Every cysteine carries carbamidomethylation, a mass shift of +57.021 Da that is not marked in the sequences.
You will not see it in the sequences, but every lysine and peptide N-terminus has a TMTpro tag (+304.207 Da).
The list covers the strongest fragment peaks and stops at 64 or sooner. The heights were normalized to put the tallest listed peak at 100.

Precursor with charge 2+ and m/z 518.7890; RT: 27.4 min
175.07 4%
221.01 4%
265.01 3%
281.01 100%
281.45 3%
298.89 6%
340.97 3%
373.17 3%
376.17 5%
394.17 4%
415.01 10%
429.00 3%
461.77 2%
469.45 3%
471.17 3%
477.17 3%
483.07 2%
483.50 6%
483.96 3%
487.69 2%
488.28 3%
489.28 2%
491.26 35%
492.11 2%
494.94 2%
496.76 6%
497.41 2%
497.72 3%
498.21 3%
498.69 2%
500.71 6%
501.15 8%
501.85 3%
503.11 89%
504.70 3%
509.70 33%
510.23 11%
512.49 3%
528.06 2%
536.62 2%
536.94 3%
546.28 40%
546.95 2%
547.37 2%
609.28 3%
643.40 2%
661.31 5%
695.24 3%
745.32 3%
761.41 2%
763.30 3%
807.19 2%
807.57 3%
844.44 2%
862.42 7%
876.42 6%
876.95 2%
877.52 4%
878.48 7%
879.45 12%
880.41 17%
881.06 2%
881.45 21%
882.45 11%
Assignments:
| m/z | ion |
|---|---|
| 175.07 | y1 |
| 546.28 | y5 |
| 661.31 | y6 |
| 376.17 | b1 |
| 491.26 | b2 |
| 763.30 | b5 |
| 862.42 | b6 |
| 471.17 | y4-18 |
| 745.32 | b5-18 |
| 844.44 | b6-18 |
| 509.70 | precursor-18^2+ |
| 492.11 | b2 13C |
What it could be:
1) ADGQSVR, very strong
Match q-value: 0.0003
Protein: Acylhydrolase (KY5_6656c, A0A291QJN2)
Location: 102-108
Taxon: Streptomyces formicae
Order taken from the database: G3-S5

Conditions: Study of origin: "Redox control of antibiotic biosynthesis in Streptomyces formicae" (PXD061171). Species of origin: Streptomyces formicae. Sample details: material: whole-cell biomass; medium: SFM agar; time: 5 days growth. For digestion, trypsin was used. The peptide ions were fragmented by CID; the mass spectrometer was Orbitrap Eclipse. MS2 resolution: low (0.5 m/z tolerance).